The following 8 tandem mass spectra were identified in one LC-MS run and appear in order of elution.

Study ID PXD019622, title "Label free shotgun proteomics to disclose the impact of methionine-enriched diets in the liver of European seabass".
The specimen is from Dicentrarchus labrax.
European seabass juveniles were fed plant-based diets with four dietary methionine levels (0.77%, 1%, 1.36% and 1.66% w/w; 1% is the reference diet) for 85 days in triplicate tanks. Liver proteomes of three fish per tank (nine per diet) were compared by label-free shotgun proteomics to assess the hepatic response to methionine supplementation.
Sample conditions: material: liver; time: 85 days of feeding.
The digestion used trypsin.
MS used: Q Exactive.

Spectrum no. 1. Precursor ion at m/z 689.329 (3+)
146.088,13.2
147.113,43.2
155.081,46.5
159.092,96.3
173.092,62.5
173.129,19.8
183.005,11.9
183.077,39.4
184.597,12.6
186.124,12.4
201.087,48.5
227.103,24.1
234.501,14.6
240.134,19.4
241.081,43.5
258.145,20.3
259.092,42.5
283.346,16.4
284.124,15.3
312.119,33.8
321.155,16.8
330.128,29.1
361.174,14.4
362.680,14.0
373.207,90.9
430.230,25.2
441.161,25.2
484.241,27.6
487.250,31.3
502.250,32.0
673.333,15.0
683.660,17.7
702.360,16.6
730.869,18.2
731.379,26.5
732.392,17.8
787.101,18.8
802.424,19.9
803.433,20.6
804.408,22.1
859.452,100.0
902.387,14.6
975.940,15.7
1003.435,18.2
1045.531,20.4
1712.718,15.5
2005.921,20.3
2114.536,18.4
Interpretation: EAEEFGKETWGATKEPEK
Est. probability: 99%
Identified fragments:
* 147.113 = y1
* 373.207 = y3
* 502.250 = y4
* 802.424 = y7
* 859.452 = y8
* 430.230 = y8^2
* 1045.531 = y9
* 702.360 = y12^2
* 730.869 = y13^2
* 804.408 = y14^2
* 201.087 = b2
* 330.128 = b3
* 258.145 = y2-H2O
* 484.241 = y4-H2O
* 183.077 = b2-H2O
* 312.119 = b3-H2O
* 441.161 = b4-H2O
* 902.387 = b8-H2O
* 1003.435 = b9-H2O
* 173.092 = a2
* 683.660 = prec-NH3^3
* 186.124 = GK internal
* 227.103 = EP internal
* 241.081 = EE-H2O internal
* 259.092 = EE internal
* 159.092 = imm(W)
* 803.433 = y7 13C

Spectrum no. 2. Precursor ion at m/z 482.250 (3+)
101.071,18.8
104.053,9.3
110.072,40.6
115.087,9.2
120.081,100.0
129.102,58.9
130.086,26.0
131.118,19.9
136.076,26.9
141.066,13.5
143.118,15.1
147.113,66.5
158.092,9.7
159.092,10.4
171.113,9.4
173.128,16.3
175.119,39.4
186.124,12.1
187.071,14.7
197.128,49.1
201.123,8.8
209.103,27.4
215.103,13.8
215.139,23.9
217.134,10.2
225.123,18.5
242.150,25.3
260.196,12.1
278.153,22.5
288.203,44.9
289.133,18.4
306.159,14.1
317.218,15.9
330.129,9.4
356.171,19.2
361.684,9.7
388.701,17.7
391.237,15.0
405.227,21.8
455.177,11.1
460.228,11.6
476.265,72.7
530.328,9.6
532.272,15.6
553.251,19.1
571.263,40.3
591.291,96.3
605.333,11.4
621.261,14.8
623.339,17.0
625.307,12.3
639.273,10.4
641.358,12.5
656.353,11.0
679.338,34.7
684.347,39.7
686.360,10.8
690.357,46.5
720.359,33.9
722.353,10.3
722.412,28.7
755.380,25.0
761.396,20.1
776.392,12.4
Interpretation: AHFSQLAVDAVMR
Est. probability: 99%
Identified fragments:
* 175.119 = y1
* 306.159 = y2
* 405.227 = y3
* 476.265 = y4
* 591.291 = y5
* 690.357 = y6
* 761.396 = y7
* 209.103 = b2
* 356.171 = b3
* 571.263 = b5
* 684.347 = b6
* 755.380 = b7
* 158.092 = y1-NH3
* 289.133 = y2-NH3
* 553.251 = b5-H2O
* 656.353 = a6
* 143.118 = AV-CO internal
* 171.113 = AV internal
* 187.071 = DA internal
* 215.103 = VD internal
* 242.150 = QL internal
* 101.071 = imm(Q)
* 104.053 = imm(M)
* 110.072 = imm(H)
* 120.081 = imm(F)

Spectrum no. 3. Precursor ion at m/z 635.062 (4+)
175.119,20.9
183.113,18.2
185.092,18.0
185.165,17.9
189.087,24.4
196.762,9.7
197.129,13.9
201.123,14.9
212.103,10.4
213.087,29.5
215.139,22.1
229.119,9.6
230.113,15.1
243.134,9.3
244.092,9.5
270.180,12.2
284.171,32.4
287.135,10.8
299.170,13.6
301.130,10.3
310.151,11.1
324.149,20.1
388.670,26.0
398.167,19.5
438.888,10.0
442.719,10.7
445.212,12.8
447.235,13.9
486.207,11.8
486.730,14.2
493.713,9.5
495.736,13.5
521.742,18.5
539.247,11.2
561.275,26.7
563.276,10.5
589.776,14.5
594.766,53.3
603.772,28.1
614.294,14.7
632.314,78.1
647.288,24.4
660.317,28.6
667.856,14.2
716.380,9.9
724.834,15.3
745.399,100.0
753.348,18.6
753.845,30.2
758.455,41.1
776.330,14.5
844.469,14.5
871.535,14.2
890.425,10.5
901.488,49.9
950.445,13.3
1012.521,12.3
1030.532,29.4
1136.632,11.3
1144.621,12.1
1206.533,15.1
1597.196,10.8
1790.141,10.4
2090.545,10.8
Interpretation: TSPPGGGSGHELTSELEGVLANYHK
Est. probability: 90%
Identified fragments:
* 284.171 = y2
* 447.235 = y3
* 561.275 = y4
* 632.314 = y5
* 745.399 = y6
* 844.469 = y7
* 901.488 = y8
* 1030.532 = y9
* 189.087 = b2
* 539.247 = b12^2
* 589.776 = b13^2
* 1012.521 = y9-H2O
* 212.103 = PGG internal
* 270.180 = GVL internal
* 299.170 = LAN internal
* 486.207 = ANYH internal

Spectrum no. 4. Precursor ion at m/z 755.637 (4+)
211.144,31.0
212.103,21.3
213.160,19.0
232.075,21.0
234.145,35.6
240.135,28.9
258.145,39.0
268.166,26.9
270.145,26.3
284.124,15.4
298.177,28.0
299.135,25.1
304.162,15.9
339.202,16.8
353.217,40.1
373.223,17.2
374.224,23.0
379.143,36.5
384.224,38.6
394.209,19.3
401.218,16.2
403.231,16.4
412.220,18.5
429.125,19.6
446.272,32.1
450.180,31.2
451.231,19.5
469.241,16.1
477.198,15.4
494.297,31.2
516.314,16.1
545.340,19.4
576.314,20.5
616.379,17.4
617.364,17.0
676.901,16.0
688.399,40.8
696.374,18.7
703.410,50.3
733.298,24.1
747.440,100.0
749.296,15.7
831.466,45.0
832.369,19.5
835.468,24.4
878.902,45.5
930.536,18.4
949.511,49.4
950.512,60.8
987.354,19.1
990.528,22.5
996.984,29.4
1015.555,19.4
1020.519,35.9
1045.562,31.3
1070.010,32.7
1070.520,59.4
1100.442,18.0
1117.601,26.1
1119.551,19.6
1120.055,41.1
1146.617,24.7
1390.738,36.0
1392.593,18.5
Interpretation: SGGPLGLSIVGGSDHASHPFGVNEPGVFISK
Est. probability: 90%
Identified fragments:
* 234.145 = y2
* 494.297 = y4
* 747.440 = y7
* 374.224 = y7^2
* 990.528 = y9
* 1146.617 = y11
* 1390.738 = y13
* 1070.010 = y21^2
* 1119.551 = y22^2
* 299.135 = b4
* 412.220 = b5
* 469.241 = b6
* 394.209 = b5-H2O
* 451.231 = b6-H2O
* 384.224 = a5
* 212.103 = GGP internal
* 240.135 = GLS-H2O internal
* 258.145 = GLS internal
* 268.166 = GPL internal
* 284.124 = EPG internal
* 401.218 = PFGV internal
* 1070.520 = y21^2 13C
* 1120.055 = y22^2 13C
Looks chimeric with: ESDDINFATLVER (2+), giving y2 304.162, y3 403.231, y4 516.314, y5 617.364, y6 688.399, y7 835.468, y8 949.511

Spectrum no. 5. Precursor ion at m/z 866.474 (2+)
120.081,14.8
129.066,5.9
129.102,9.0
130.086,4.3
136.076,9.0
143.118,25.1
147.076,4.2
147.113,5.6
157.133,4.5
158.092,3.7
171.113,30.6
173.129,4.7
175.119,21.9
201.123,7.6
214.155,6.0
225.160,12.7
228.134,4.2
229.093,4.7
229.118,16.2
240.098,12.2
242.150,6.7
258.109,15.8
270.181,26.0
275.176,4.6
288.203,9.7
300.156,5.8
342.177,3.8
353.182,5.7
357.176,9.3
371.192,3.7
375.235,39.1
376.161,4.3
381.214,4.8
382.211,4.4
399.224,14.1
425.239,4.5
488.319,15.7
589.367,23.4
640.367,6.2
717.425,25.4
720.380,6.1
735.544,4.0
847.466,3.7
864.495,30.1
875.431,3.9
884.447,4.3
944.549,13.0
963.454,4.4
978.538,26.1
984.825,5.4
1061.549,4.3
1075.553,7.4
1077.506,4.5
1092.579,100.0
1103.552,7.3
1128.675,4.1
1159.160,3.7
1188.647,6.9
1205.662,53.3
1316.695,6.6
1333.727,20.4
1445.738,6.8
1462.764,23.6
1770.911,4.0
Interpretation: GLVEQINNFQTLSLR
Est. probability: 99%
Identified fragments:
* 175.119 = y1
* 288.203 = y2
* 375.235 = y3
* 488.319 = y4
* 589.367 = y5
* 717.425 = y6
* 864.495 = y7
* 978.538 = y8
* 1092.579 = y9
* 1205.662 = y10
* 1333.727 = y11
* 1462.764 = y12
* 171.113 = b2
* 270.181 = b3
* 399.224 = b4
* 640.367 = b6
* 158.092 = y1-NH3
* 847.466 = y7-NH3
* 1075.553 = y9-NH3
* 1188.647 = y10-NH3
* 1316.695 = y11-NH3
* 1445.738 = y12-NH3
* 381.214 = b4-H2O
* 143.118 = a2
* 173.129 = LS-CO internal
* 201.123 = LS internal
* 214.155 = QI-CO internal
* 228.134 = IN internal
* 229.093 = NN internal
* 229.118 = VE internal
* 240.098 = EQ-H2O internal
* 242.150 = QI internal
* 258.109 = EQ internal
* 342.177 = INN internal
* 353.182 = EQI-H2O internal
* 357.176 = VEQ internal
* 371.192 = EQI internal
* 376.161 = NNF internal
* 120.081 = imm(F)

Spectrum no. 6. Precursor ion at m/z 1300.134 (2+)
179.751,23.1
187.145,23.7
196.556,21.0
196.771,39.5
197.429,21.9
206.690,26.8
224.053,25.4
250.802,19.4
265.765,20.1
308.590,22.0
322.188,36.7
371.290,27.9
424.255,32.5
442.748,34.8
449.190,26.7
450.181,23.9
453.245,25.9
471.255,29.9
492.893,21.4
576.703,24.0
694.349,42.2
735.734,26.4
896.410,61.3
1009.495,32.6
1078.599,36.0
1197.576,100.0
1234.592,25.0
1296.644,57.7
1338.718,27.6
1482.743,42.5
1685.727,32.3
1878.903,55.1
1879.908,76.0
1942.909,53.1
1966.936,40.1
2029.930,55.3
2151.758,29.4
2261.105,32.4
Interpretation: TLQGAVSPM[+15.9949]TDSVVSTISDATAEFR
Est. probability: 90%
Identified fragments:
* 322.188 = y2
* 694.349 = y6
* 896.410 = y8
* 1009.495 = y9
* 1197.576 = y11
* 1296.644 = y12
* 1482.743 = y14
* 1942.909 = y18
* 2029.930 = y19
* 471.255 = b5
* 1878.903 = y18-CH4SO
* 453.245 = b5-H2O
* 187.145 = a2
* 1879.908 = y18-CH4SO 13C

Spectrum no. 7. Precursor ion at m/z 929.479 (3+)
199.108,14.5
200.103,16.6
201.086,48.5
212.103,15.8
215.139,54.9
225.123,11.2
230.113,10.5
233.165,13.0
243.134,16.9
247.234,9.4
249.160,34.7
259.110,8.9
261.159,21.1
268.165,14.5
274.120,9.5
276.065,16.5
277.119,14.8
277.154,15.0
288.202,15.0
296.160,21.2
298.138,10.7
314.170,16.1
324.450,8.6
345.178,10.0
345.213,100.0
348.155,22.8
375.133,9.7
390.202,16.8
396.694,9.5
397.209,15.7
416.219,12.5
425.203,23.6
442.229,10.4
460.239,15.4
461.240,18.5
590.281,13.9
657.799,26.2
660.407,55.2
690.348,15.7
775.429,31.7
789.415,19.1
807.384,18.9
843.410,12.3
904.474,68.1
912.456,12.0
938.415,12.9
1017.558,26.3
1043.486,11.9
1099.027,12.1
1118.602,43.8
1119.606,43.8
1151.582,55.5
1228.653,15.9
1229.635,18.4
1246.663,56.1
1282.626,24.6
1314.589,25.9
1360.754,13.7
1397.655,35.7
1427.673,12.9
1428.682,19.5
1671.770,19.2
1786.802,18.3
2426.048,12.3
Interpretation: YLAALHENC[+57.0215]NQLIQTIEDTGTILR
Est. probability: 90%
Identified fragments:
* 288.202 = y2
* 660.407 = y6
* 775.429 = y7
* 904.474 = y8
* 1017.558 = y9
* 1118.602 = y10
* 1246.663 = y11
* 277.154 = b2
* 912.456 = b8
* 1314.589 = b11
* 657.799 = b11^2
* 1427.673 = b12
* 1228.653 = y11-H2O
* 1229.635 = y11-NH3
* 249.160 = a2
* 1119.606 = y10 13C
* 1428.682 = b12 13C

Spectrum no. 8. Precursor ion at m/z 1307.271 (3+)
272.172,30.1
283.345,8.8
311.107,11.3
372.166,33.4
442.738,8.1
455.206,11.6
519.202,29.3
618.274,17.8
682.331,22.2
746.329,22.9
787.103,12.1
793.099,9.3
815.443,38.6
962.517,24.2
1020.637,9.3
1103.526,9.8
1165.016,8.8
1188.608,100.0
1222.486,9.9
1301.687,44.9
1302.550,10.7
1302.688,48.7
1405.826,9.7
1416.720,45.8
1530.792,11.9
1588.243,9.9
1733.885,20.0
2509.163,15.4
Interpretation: AHYM[+15.9949]VQPLAFHTPDC[+57.0215]NC[+57.0215]QGFIDLPEFPFGLEPR
Est. probability: 90%
Identified fragments:
* 272.172 = y2
* 815.443 = y7
* 962.517 = y8
* 1188.608 = y10
* 1301.687 = y11
* 1416.720 = y12
* 1733.885 = y15
* 372.166 = b3
* 519.202 = b4
* 618.274 = b5
* 746.329 = b6
* 455.206 = b4-CH4SO
* 682.331 = b6-CH4SO
* 311.107 = YM[+15.9949] internal
* 1302.688 = y11 13C